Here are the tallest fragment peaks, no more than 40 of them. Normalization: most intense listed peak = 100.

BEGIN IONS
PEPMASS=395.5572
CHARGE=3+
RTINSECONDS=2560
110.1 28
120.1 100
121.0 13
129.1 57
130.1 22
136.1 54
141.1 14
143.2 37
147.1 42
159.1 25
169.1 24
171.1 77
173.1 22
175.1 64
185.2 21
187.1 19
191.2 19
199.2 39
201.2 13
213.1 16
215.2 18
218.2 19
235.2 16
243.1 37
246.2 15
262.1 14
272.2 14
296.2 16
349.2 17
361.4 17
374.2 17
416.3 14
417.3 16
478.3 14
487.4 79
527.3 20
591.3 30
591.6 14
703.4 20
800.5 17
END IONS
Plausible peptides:
1) TGLLPTDPSKR	0.99
Calculated mass: 1183.6561 Da
Error: -5.3 ppm
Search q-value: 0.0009
Protein match: Glutathione transferase (AB1Y20_006042, A0AB34J249)
Order not fixed by the main ion series: T1-G2, T6-D7, P8-K10
Annotated peaks:
141.1  b2-H2O
159.1  b2
175.1  y1
272.2  b3
487.4  y4
703.4  y6
800.5  y7

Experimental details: Organism of origin: Prymnesium parvum. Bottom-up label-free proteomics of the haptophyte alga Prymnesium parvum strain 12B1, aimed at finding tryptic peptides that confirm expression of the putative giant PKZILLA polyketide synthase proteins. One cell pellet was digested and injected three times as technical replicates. Experimental condition: strain: 12B1; material: lyophilized cell pellet; extract: tryptic peptides (urea/SDS lysate). Digestion was done with trypsin. How were the spectra acquired? On Orbitrap Fusion, using HCD. The fragment scans are low resolution (about ±0.5 m/z).